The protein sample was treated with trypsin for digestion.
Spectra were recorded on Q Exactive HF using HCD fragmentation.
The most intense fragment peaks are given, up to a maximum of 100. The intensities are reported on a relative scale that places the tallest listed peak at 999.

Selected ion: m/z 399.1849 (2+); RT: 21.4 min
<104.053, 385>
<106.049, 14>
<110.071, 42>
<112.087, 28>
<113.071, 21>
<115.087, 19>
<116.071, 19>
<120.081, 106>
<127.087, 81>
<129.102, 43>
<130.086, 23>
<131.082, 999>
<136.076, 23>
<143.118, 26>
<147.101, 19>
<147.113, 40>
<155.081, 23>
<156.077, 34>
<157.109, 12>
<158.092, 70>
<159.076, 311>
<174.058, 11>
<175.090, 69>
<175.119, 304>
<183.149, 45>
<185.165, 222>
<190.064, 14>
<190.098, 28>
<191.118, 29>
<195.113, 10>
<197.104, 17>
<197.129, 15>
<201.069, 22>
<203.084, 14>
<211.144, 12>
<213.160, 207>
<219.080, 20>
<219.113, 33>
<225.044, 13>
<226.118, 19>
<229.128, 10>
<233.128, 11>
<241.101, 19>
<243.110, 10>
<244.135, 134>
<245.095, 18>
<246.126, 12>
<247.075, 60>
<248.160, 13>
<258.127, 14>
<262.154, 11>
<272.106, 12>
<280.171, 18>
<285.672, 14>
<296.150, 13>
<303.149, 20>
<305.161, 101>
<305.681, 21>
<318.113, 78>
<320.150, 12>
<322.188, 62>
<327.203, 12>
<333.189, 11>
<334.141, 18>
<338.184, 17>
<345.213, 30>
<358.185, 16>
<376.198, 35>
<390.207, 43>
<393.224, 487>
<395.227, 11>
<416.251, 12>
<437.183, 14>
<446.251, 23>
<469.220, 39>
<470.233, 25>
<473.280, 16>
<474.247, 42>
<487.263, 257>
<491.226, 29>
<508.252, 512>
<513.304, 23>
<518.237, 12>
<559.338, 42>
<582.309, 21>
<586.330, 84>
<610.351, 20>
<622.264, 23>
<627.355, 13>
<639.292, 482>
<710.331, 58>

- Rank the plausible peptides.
  SAMDAFR
Assignment confidence: 0.99
Lower-ranked matches: nothing close

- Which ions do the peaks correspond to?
  104.053 (M immonium) | 112.087 (R-NH3 immonium) | 120.081 (F immonium) | 131.082 (a2) | 157.109 (y1-H2O) | 158.092 (y1-NH3) | 159.076 (b2) | 175.090 (AM-CO internal) | 175.119 (y1) | 191.118 (AF-CO internal) | 203.084 (AM internal) | 219.080 (MD-CO internal) | 219.113 (AF internal) | 247.075 (MD internal) | 272.106 (b3-H2O) | 305.161 (y2-NH3) | 318.113 (AMD internal) | 320.150 (y5²⁺) | 322.188 (y2) | 334.141 (DAF internal) | 376.198 (y3-NH3) | 393.224 (y3) | 491.226 (y4-NH3) | 508.252 (y4) | 622.264 (y5-NH3) | 639.292 (y5) | 710.331 (y6)

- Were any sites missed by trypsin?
  Missed sites: 0.